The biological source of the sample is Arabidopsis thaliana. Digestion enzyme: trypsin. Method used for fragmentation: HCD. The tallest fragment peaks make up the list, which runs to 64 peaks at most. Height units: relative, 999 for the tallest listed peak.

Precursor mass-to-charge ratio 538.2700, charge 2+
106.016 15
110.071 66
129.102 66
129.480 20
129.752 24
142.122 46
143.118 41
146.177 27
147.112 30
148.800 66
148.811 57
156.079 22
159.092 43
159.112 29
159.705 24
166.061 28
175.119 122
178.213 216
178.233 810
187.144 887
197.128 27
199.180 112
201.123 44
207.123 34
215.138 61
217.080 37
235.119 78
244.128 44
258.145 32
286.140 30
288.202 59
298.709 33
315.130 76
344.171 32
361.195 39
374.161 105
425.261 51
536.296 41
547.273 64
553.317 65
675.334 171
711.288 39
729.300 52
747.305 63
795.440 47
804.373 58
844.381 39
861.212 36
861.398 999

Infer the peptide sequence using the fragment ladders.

Taking the precursor at m/z 538.2700 with its charge of 2+, we get a neutral mass of 1074.525 Da.

y ladder from the C-terminus, baseline water + proton = 19.018:
y1 175.119: +156.101 = R
y2 361.195: +186.076 = W
y3 547.273: +186.078 = W
y4 675.334: +128.061 = Q
y5 804.373: +129.039 = E
y6 861.398: +57.025 = G
Remainder from the last y ion to MH+: 214.13 = maybe L/I + T; order not shown

So far the sequence reads [gap 214.13]GEQWWR, with masses in place of the unread parts.

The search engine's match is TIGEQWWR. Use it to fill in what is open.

TI weighs 214.132, for the gap of 214.13.
The whole peptide comes to 1074.525 Da, against 1074.525 measured.

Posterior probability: 99%
Matched peaks: 159.092 (imm. W), 175.119 (y1), 187.144 (a2), 197.128 (b2-H2O), 215.138 (b2), 315.130 (internal-GEQ), 344.171 (y2-NH3), 361.195 (y2), 547.273 (y3), 675.334 (y4), 804.373 (y5), 844.381 (y6-NH3), 861.398 (y6)